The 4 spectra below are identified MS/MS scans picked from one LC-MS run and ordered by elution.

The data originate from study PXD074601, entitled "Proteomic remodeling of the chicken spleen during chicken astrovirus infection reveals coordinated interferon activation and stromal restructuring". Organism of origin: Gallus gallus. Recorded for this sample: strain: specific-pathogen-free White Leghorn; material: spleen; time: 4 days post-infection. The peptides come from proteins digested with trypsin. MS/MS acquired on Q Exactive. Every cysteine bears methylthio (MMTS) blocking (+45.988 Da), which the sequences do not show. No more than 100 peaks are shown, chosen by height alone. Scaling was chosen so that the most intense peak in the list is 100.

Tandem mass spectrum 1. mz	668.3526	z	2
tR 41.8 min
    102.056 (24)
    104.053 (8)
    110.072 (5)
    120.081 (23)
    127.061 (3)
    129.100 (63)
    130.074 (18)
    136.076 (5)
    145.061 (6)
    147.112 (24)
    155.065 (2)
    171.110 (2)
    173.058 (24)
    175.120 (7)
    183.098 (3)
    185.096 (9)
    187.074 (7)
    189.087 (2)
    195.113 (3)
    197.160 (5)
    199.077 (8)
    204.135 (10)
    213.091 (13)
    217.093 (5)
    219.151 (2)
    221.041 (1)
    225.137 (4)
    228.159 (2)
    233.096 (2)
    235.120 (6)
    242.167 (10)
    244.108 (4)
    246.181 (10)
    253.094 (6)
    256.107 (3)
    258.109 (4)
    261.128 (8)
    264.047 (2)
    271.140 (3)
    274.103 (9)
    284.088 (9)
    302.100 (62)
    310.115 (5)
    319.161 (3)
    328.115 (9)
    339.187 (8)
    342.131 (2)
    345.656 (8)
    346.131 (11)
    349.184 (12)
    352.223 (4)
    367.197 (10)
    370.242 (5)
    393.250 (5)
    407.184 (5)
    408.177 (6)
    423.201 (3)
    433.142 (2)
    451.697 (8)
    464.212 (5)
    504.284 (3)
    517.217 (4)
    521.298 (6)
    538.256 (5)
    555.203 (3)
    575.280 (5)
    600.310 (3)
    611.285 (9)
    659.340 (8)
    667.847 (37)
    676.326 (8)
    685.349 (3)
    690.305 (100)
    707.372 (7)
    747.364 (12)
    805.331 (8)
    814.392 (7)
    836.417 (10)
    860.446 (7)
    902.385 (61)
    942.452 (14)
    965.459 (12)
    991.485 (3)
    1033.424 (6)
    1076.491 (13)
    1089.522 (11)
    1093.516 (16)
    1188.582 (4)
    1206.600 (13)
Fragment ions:
ion	m/z
y1	147.11
y2	246.18
y3	393.25
y6	707.37
y7	836.42
y8	965.46
y9	1093.52
y10	1206.60
b3	370.24
b6	685.35
b7	814.39
b8	942.45
b9	1089.52
b10	1188.58
y4-NH3	504.28
y9-NH3	1076.49
y9-H2O(2+)	538.26
precursor-NH3(2+)	659.34
precursor(2+)	667.85
Imm-E	102.06
Imm-F	120.08
What it could be:
- KLQEEGEQFVK picked at isotope +1 (firm)

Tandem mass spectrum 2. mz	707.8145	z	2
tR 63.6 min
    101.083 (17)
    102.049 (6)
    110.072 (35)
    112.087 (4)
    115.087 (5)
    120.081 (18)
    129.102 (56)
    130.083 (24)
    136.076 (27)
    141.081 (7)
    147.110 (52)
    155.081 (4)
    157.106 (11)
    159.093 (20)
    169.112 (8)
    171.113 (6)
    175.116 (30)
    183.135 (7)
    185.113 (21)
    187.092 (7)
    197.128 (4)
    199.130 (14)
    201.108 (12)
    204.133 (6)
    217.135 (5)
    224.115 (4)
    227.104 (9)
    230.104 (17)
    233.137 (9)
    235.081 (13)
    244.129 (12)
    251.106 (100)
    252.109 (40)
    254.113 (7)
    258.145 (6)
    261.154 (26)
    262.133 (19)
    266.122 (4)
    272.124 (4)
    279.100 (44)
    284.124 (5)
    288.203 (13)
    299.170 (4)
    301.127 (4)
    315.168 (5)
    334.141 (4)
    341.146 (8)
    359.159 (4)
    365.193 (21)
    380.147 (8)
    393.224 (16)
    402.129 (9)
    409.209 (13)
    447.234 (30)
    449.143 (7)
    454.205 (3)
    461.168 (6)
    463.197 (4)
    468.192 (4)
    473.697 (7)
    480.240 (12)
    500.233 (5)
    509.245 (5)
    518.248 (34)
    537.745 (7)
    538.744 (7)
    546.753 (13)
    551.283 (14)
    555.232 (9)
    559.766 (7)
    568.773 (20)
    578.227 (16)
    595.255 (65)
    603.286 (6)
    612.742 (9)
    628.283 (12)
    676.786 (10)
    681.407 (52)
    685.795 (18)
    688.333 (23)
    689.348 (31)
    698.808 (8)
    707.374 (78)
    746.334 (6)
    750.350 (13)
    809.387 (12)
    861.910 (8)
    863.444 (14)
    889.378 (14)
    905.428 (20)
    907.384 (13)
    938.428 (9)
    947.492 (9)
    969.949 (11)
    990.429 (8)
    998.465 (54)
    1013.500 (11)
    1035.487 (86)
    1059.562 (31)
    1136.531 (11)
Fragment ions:
ion	m/z
y3	409.21
y4	480.24
y5	551.28
y6	688.33
y8	938.43
y9	1035.49
y9(2+)	518.25
y10	1136.53
y10(2+)	568.77
b2	279.10
b3	380.15
b8(2+)	468.19
y1-H2O	129.10
y2-H2O	244.13
y9-H2O(2+)	509.25
y10-H2O(2+)	559.77
a2	251.11
precursor-H2O(2+)	698.81
internal AFD	334.14
Imm-H	110.07
Imm-F	120.08
Imm-Y	136.08
a2 isotope	252.11
What it could be:
- DYTPEVHAAFDK with a sodium ion in place of a proton (+21.982 Da); the site is not settled (good)

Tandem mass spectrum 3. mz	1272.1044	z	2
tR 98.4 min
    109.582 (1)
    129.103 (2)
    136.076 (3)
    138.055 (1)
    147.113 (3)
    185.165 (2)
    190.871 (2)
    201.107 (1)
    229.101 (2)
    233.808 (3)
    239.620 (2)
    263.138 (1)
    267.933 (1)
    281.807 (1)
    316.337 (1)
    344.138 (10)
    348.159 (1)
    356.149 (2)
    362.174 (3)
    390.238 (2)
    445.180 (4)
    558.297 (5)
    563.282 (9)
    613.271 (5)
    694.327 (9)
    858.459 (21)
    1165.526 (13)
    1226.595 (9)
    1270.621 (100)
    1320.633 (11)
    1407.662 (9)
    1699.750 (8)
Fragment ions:
ion	m/z
y1	147.11
y3	390.24
y7	858.46
y11	1320.63
y12	1407.66
y20(2+)	1165.53
y1-H2O	129.10
a2	185.17
internal PM-CO	201.11
internal PM	229.10
internal VY	263.14
internal PEE	356.15
Imm-Y	136.08
What it could be:
- VLPMDTSVYESPYSDPEELKDK picked at isotope +1 (good)

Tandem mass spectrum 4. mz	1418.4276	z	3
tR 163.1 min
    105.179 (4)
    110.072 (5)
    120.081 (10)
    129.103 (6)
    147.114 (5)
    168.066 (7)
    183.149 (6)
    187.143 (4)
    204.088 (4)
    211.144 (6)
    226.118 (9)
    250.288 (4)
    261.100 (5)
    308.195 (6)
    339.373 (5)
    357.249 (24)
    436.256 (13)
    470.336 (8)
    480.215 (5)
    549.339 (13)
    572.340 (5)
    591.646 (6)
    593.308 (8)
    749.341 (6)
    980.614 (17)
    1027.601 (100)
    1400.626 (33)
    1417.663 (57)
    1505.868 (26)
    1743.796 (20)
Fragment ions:
ion	m/z
y1	147.11
y3	357.25
y4	470.34
y9	980.61
y14	1505.87
y19(2+)	1027.60
b4	480.22
b5	593.31
b13	1400.63
b14(2+)	749.34
y1-H2O	129.10
internal PL-CO	183.15
internal PL	211.14
internal QP	226.12
internal PLP	308.20
internal QPLP	436.26
internal PPLQL	549.34
Imm-H	110.07
Imm-F	120.08
What it could be:
- HVDQLSSSFGNLDPFGTGQPLPPLQLPQQTAPQSVVLPLK picked at isotope +2 (good)